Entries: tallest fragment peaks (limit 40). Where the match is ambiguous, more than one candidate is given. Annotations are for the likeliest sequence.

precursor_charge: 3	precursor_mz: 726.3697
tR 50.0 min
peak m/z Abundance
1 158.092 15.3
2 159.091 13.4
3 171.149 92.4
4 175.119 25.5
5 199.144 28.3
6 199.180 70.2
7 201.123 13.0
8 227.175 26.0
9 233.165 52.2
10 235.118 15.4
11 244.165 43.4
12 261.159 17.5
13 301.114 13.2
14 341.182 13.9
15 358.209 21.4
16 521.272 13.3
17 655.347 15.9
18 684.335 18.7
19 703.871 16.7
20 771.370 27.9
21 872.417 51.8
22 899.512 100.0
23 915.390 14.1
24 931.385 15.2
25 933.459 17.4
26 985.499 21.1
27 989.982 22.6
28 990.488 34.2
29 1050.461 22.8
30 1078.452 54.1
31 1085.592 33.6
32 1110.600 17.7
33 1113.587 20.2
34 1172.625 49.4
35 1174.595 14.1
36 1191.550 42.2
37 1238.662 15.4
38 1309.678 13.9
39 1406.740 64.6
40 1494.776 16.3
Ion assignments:
175.12	y1 +R
899.51	y7
1085.59	y8 +W
1172.63	y9 +S
1309.68	y10 +H
655.35	y10^2+
1406.74	y11 +P
703.87	y11^2+
989.98	y17^2+
199.14	b2 +VV
684.34	b7
771.37	b8 +S
158.09	y1-17
358.21	y3-17
171.15	a2
201.12	internal IS
235.12	internal PH
301.11	internal NGE
159.09	immonium W
990.49	y17^2+ 13C
Ranked matches:
1. VVNGENASPHSWPWQISLR [90%]
Molecular formula: C98H145N29O28
Calculated monoisotopic mass: 2176.0814 Da
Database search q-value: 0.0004
Residues the ladder does not order: N3-A7, P13-L18
Probably co-isolated: FLDDTHEGYIITSYYNPK, charge 3, m/z 726.01; its peaks: y2 244.17, b2 261.16, y4 521.27, y7 872.42, b8 915.39, y8 985.50, b9 1078.45

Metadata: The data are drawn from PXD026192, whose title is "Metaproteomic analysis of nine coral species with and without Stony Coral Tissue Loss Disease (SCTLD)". Recorded for this sample: organism: Meandrina meandrites; material: coral nubbin (tissue with skeleton). Proteins were digested with trypsin. MS instrument: Orbitrap Fusion Lumos.